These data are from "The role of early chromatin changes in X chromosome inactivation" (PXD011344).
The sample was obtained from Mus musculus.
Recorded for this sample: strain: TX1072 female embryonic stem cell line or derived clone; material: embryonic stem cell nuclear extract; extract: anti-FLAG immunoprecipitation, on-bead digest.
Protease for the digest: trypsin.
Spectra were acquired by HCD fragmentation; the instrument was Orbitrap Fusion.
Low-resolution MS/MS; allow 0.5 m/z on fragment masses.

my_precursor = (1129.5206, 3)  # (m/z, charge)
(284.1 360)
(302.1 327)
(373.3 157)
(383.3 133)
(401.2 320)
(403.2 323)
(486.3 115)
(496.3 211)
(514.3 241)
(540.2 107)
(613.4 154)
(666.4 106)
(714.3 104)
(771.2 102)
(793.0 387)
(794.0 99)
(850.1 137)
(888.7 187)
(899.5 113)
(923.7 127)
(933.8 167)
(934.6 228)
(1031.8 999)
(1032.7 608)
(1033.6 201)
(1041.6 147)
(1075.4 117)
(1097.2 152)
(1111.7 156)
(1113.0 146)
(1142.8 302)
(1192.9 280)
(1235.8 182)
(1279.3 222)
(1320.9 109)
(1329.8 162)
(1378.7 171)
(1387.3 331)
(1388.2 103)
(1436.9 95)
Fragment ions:
y3: 403.2
y4: 540.2
y6: 714.3
y8: 899.5
y14^2: 793.0
y15^2: 850.1
y17^2: 933.8
y19^2: 1041.6
y21^2: 1142.8
y23^2: 1235.8
y24^2: 1279.3
y25^2: 1329.8
y26^2: 1387.3
y27^2: 1436.9
b3: 302.1
b4: 401.2
b5: 514.3
b6: 613.4
b3-H2O: 284.1
b4-H2O: 383.3
b5-H2O: 496.3
a4: 373.3
a5: 486.3
Proposed peptide: TSLVLVDTSSVSDTNPANPENESEGQSSHPMR selected as M+1 (85%) / another sequence or form (15%)
Molecular formula: C137H221N41O57S; Theoretical neutral mass: 3384.5376 Da; Matched intensity: 55%; Bond coverage: 16 of 31; Protein: Shugoshin 2A (Sgo2a, Q7TSY8)